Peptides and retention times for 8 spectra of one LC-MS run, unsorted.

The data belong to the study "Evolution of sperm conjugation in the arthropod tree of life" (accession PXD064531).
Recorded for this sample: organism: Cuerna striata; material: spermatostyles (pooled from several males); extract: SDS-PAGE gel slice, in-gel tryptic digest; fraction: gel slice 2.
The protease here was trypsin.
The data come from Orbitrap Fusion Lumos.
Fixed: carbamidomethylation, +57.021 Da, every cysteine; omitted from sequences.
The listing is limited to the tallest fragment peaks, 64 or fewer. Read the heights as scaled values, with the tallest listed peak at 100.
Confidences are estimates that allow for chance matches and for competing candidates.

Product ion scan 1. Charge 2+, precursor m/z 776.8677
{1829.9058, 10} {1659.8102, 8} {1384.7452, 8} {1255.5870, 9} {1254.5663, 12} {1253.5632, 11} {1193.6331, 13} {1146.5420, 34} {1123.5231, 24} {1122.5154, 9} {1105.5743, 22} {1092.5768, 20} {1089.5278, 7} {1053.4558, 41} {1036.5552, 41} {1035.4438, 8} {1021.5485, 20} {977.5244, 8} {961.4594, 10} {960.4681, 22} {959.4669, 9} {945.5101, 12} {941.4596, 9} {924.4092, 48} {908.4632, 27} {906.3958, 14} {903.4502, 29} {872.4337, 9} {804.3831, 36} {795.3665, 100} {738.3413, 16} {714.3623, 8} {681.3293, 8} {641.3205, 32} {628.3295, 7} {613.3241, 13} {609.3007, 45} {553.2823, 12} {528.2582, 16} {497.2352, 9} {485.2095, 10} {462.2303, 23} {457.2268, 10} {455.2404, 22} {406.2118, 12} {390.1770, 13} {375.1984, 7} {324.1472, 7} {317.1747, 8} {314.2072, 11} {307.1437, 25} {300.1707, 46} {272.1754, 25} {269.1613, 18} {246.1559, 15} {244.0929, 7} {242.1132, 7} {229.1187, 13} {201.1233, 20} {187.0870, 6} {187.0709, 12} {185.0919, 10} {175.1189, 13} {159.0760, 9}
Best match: LWMYSGTSVAGMHL (very strong, 99%)
Fragment assignments:
mz,ion
269.1613,y_2
272.1754,a_2
300.1707,b_2
457.2268,y_4
528.2582,y_5
714.3623,y_7
738.3413,b_6
872.4337,y_9
941.4596,y_10-H2O
959.4669,y_10
1122.5154,y_11
1253.5632,y_12
1254.5663,y_12+i
Further peaks fit a co-eluting peptide: AFVHWYVGEGMEEGEFSEAR, 3+, precursor 777.34. Ions: y_1 175.1189, y_2 246.1559, y_3 375.1984, b_4 455.2404, y_4 462.2303, y_5 609.3007, b_5 641.3205, y_7 795.3665, b_6 804.3831, b_7 903.4502, y_8 924.4092, y_9 1053.4558, b_10 1146.5420
tR = 97.6 min

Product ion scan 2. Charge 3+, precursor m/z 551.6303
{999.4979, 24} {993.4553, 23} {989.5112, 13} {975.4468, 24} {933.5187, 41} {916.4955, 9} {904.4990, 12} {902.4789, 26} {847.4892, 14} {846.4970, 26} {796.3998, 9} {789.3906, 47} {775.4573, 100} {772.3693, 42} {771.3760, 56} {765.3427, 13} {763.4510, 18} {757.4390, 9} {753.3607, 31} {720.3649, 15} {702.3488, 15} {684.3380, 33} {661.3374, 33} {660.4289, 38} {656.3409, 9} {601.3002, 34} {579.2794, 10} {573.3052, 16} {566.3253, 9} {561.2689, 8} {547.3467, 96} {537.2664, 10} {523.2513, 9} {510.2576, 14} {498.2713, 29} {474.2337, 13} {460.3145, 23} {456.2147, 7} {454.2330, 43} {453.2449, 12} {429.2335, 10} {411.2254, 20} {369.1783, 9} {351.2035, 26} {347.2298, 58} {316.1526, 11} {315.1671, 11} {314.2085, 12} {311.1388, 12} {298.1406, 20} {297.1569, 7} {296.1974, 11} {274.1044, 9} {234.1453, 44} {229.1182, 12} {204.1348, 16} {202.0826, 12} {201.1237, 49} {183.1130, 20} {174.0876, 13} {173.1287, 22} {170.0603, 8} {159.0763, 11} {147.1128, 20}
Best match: EVKDFTSADLSILSK (very strong, 99%)
Fragment assignments:
mz,ion
147.1128,y_1
159.0763,internal SA
201.1237,a_2
229.1182,b_2
234.1453,y_2
274.1044,internal SAD
296.1974,internal LSI-H2O
298.1406,internal DLS-H2O
314.2085,internal LSI
316.1526,internal DLS
347.2298,y_3
429.2335,internal DLSI
454.2330,b_4-H2O
460.3145,y_4
547.3467,y_5
601.3002,b_5-H2O
660.4289,y_6
702.3488,b_6-H2O
720.3649,b_6
757.4390,y_7-H2O
775.4573,y_7
846.4970,y_8
916.4955,y_9-NH3
933.5187,y_9
975.4468,b_9-H2O
993.4553,b_9
Further peaks fit a co-eluting peptide: NSLQYFFGK, 2+, precursor 552.28. Ions: b_2 202.0826, y_2 204.1348, b_3 315.1671, y_3 351.2035, y_4 498.2713, y_5 661.3374, b_6 753.3607, y_6 789.3906, y_7 902.4789, y_8 989.5112
tR = 78.8 min

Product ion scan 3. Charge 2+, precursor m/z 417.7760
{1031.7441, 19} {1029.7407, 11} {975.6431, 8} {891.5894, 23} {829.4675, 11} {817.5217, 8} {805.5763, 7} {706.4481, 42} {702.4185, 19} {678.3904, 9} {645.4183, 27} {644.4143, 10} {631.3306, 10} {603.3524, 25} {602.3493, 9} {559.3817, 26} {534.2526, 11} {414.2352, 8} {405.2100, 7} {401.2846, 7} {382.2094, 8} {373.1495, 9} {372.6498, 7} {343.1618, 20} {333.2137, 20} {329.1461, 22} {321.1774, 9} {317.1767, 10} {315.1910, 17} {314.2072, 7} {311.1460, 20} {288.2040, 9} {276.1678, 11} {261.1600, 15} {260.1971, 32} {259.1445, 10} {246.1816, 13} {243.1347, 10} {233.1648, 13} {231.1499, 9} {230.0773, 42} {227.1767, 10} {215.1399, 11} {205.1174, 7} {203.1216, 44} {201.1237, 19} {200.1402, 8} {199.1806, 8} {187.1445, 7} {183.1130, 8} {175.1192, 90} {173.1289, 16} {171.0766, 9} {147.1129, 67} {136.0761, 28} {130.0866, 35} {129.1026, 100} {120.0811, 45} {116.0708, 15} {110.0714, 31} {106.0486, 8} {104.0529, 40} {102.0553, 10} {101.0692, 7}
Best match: KFLLSVK (very strong, 99%)
Fragment assignments:
mz,ion
120.0811,Imm-F
129.1026,y_1-H2O
130.0866,y_1-NH3
147.1129,y_1
215.1399,y_4-NH3^2
246.1816,y_2
259.1445,b_2-NH3
276.1678,b_2
314.2072,internal LLS
333.2137,y_3
559.3817,y_5
706.4481,y_6
tR = 55.0 min

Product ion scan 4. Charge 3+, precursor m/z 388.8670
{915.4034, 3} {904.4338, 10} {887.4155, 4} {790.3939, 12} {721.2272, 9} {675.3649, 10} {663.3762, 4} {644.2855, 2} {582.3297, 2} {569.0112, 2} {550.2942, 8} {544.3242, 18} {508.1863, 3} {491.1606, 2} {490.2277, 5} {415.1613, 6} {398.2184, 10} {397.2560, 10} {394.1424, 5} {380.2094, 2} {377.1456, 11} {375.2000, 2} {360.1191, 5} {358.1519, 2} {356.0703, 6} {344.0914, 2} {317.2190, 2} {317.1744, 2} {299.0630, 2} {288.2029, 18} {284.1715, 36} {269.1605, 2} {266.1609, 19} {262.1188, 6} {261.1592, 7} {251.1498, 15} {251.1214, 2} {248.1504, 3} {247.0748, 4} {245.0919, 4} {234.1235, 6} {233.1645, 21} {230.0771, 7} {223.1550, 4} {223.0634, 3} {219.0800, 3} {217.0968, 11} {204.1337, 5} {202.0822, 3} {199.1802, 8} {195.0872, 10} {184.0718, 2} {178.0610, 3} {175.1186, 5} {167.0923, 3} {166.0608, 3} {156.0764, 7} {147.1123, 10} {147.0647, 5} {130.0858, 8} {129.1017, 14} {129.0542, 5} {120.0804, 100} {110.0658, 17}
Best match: LFNDMFLHK (very strong, 99%)
Fragment assignments:
mz,ion
120.0804,Imm-F
129.1017,y_1-H2O
130.0858,y_1-NH3
147.1123,y_1
202.0822,internal ND-CO
219.0800,internal DM-CO
223.1550,internal LH-CO
230.0771,internal ND
233.1645,a_2
234.1235,internal FN-CO
247.0748,internal DM
251.1498,internal LH
261.1592,b_2
262.1188,internal FN
266.1609,y_2-H2O
284.1715,y_2
375.2000,b_3
377.1456,internal FND
394.1424,internal DMF
397.2560,y_3
398.2184,internal FLH
490.2277,b_4
508.1863,internal FNDM
544.3242,y_4
675.3649,y_5
790.3939,y_6
887.4155,y_7-NH3
904.4338,y_7
tR = 74.7 min

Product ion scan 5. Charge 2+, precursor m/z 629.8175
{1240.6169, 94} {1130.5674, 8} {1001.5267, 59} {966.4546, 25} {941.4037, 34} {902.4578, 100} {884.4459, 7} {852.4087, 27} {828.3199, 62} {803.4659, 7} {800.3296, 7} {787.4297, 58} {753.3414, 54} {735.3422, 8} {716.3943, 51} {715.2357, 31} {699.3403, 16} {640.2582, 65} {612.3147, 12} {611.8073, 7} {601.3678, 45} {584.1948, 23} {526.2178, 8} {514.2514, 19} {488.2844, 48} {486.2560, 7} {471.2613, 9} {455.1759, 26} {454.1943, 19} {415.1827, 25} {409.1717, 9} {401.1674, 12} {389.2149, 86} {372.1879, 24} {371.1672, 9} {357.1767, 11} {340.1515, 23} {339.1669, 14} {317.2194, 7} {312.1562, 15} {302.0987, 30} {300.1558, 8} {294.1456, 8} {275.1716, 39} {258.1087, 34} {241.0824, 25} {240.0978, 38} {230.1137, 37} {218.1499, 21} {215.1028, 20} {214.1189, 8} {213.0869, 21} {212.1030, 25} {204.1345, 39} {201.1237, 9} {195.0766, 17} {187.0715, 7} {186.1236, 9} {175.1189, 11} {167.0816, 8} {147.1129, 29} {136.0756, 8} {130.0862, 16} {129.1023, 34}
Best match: QEVDADLVNAGK (very strong, 99%)
Fragment assignments:
mz,ion
129.1023,y_1-H2O
130.0862,y_1-NH3
147.1129,y_1
186.1236,y_2-H2O
187.0715,internal DA
204.1345,y_2
214.1189,internal VN
215.1028,internal VD
230.1137,a_2
240.0978,b_2-H2O
241.0824,b_2-NH3
258.1087,b_2
275.1716,y_3
300.1558,internal ADL
302.0987,internal DAD
339.1669,b_3-H2O
340.1515,b_3-NH3
357.1767,b_3
372.1879,y_4-NH3
389.2149,y_4
401.1674,internal VDAD
415.1827,internal EVDA
454.1943,b_4-H2O
455.1759,b_4-NH3
471.2613,y_5-NH3
488.2844,y_5
526.2178,b_5-NH3
601.3678,y_6
640.2582,b_6-H2O
716.3943,y_7
753.3414,b_7-H2O
787.4297,y_8
852.4087,b_8-H2O
884.4459,y_9-H2O
902.4578,y_9
966.4546,b_9-H2O
1001.5267,y_10
1130.5674,y_11
Further peaks fit a co-eluting peptide: SDDHEMLIVAK, 2+, precursor 629.31. Ions: y_2 218.1499, y_3 317.2194, b_5 584.1948, b_6 715.2357, y_7 803.4659, b_7 828.3199, b_8 941.4037
tR = 53.1 min

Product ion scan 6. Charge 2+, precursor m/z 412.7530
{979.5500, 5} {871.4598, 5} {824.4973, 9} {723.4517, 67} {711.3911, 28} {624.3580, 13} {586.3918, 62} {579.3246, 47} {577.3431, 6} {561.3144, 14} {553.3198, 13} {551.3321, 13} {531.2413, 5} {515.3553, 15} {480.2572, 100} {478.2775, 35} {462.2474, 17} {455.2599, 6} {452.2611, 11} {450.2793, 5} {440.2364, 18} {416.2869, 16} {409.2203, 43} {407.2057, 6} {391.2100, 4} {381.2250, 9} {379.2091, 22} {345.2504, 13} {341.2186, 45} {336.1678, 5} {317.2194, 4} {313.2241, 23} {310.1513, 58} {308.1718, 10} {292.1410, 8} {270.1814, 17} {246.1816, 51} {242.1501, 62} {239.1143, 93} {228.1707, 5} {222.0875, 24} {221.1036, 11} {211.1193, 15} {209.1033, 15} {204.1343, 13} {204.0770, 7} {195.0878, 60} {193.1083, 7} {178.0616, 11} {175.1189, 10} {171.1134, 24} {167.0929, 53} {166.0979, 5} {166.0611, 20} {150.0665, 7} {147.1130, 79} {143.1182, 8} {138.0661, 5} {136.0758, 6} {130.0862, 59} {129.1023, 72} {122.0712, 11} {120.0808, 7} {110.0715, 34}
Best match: THAVAVVK (very strong, 99%)
Fragment assignments:
mz,ion
110.0715,Imm-H
129.1023,y_1-H2O
130.0862,y_1-NH3
143.1182,internal AV-CO
147.1130,y_1
171.1134,internal AV
209.1033,internal HA
211.1193,a_2
221.1036,b_2-H2O
228.1707,y_2-H2O
239.1143,b_2
242.1501,internal AVA
246.1816,y_2
270.1814,internal VAV
292.1410,b_3-H2O
308.1718,internal HAV
310.1513,b_3
341.2186,internal AVAV
345.2504,y_3
379.2091,internal HAVA
381.2250,a_4
391.2100,b_4-H2O
409.2203,b_4
416.2869,y_4
452.2611,a_5
462.2474,b_5-H2O
480.2572,b_5
515.3553,y_5
551.3321,a_6
561.3144,b_6-H2O
579.3246,b_6
586.3918,y_6
723.4517,y_7
824.4973,precursor
tR = 25.6 min

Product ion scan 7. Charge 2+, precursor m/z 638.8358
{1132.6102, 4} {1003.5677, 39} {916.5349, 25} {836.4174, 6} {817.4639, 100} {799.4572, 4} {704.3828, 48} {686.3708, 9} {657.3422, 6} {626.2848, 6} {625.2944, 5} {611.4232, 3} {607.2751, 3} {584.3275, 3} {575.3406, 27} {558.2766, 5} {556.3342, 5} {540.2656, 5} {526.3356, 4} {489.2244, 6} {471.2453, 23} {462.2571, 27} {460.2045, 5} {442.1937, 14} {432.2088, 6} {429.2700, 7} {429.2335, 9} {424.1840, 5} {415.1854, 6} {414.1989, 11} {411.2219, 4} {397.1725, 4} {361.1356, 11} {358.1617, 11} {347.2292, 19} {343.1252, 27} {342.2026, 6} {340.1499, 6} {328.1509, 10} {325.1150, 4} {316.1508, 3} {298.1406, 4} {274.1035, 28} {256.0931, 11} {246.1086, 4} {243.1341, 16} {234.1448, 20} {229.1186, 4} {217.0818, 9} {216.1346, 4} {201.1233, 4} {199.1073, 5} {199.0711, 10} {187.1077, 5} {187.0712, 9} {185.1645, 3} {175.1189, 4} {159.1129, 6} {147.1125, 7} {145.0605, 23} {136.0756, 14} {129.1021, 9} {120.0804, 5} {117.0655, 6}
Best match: SGESVIEIDLSK (very strong, 99%)
Fragment assignments:
mz,ion
117.0655,a_2
129.1021,y_1-H2O
145.0605,b_2
147.1125,y_1
159.1129,internal SV-CO
187.0712,internal GE
187.1077,internal SV
199.0711,internal ES-H2O
201.1233,internal LS
216.1346,y_2-H2O
217.0818,internal ES
229.1186,internal ID
234.1448,y_2
243.1341,internal IE
246.1086,a_3
256.0931,b_3-H2O
274.1035,b_3
298.1406,internal ESV-H2O
316.1508,internal ESV
340.1499,internal EID-H2O
342.2026,internal VIE
343.1252,b_4-H2O
347.2292,y_3
358.1617,internal EID
361.1356,b_4
429.2335,internal ESVI
432.2088,a_5
442.1937,b_5-H2O
460.2045,b_5
462.2571,y_4
471.2453,internal IEID
575.3406,y_5
686.3708,y_6-H2O
704.3828,y_6
799.4572,y_7-H2O
817.4639,y_7
916.5349,y_8
1003.5677,y_9
1132.6102,y_10
tR = 74.7 min

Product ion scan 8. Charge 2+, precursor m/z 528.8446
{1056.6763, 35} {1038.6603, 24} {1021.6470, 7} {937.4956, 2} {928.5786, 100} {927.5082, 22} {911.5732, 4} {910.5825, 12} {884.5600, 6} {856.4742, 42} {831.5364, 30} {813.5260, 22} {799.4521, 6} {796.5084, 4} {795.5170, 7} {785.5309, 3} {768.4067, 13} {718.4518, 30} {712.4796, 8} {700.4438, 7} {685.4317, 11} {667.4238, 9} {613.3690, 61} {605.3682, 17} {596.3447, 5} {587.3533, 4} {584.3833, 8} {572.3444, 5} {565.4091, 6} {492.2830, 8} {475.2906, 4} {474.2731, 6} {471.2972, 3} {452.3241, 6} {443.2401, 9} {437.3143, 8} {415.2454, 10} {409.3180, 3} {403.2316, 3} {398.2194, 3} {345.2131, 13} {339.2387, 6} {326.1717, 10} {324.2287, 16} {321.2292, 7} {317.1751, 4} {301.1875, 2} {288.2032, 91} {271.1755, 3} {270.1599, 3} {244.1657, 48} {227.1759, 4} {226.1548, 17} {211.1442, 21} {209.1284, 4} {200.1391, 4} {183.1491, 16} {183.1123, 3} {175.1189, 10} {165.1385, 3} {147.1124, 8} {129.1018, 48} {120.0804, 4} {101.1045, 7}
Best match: KPLILFTPK (very strong, 99%)
Fragment assignments:
mz,ion
120.0804,Imm-F
129.1018,y_1-H2O
147.1124,y_1
183.1491,internal PL-CO
209.1284,b_2-NH3
211.1442,internal PL
226.1548,b_2
227.1759,internal LI
244.1657,y_2
321.2292,b_3-H2O
324.2287,internal PLI
339.2387,b_3
345.2131,y_3
437.3143,internal PLIL
452.3241,b_4
474.2731,y_4-H2O
475.2906,internal ILFT
492.2830,y_4
565.4091,b_5
584.3833,internal PLILF
587.3533,y_5-H2O
605.3682,y_5
685.4317,internal PLILFT
700.4438,y_6-H2O
712.4796,b_6
718.4518,y_6
785.5309,a_7
795.5170,b_7-H2O
796.5084,b_7-NH3
813.5260,b_7
831.5364,y_7
910.5825,b_8
911.5732,y_8-NH3
928.5786,y_8
Further peaks fit a co-eluting peptide: KAGWPIDIR, 2+, precursor 528.30. Ions: y_1 175.1189, b_2 200.1391, y_2 288.2032, y_3 403.2316, b_4 443.2401, y_5 613.3690, b_7 768.4067, y_6 799.4521, y_7 856.4742, y_8 927.5082
tR = 64.6 min